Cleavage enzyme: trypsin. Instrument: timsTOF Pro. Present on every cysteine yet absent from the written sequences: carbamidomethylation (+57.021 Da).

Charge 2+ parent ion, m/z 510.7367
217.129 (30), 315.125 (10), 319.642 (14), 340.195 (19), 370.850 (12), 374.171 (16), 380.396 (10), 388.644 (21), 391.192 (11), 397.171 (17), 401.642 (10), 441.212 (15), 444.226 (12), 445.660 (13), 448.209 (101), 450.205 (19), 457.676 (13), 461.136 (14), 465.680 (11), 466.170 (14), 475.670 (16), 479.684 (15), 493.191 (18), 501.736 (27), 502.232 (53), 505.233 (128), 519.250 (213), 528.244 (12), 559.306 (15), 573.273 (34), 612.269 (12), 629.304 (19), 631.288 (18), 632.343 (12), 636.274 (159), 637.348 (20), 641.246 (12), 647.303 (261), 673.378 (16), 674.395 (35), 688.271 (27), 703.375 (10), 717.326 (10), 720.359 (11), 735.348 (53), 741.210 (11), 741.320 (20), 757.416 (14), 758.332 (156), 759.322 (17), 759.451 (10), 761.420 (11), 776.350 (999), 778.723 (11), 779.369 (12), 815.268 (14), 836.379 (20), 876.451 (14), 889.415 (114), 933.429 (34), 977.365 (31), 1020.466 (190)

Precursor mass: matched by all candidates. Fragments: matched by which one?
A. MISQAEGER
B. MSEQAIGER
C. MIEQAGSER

C, which is MIEQAGSER. A count of matched b and y ions gives 2 for A, 1 for B and 9 for C.

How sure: near certain, 99%
Peak labels: 374.171 = b3, 391.192 = y3, 448.209 = y4, 501.736 = prec-H2O++, 502.232 = b4, 519.250 = y5, 573.273 = b5, 612.269 = b6-H2O, 629.304 = y6-H2O, 647.303 = y6, 717.326 = b7, 758.332 = y7-H2O, 759.322 = y7-NH3, 776.350 = y7